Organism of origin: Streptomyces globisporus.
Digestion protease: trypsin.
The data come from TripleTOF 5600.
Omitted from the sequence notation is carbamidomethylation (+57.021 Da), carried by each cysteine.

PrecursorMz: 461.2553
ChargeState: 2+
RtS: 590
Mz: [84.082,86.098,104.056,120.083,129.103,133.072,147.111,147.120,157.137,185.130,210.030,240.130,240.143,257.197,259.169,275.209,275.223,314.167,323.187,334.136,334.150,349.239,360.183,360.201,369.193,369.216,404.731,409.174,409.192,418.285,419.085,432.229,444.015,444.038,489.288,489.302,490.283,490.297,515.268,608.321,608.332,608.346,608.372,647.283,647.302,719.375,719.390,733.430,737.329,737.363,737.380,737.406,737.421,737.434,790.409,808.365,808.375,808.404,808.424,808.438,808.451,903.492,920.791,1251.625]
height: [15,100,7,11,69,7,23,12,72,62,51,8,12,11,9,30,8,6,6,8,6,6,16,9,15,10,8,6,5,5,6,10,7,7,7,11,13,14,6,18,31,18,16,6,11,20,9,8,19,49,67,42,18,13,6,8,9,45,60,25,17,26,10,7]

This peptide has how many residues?
The peptide is 8 residues long.

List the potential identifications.
* LAEGFEKK, 0.99

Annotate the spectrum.
147.111 y1 | 275.209 y2 | 608.346 y5 | 737.380 y6 | 369.193 y6²⁺ | 808.424 y7 | 185.130 b2 | 314.167 b3 | 647.302 b6 | 129.103 y1-H2O | 257.197 y2-H2O | 719.375 y6-H2O | 360.183 y6-H2O²⁺ | 790.409 y7-H2O | 334.136 int EGF | 84.082 Imm-K-NH3 | 86.098 Imm-L/I | 120.083 Imm-F

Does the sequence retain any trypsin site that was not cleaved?
1 missed, following K7.

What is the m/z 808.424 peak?
The ion y7 gives the peak at m/z 808.424; it corresponds to the last 7 residues (AEGFEKK), charge 1+.

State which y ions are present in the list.
y1, y2, y5, y6 and y7.

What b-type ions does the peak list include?
b2, b3 and b6.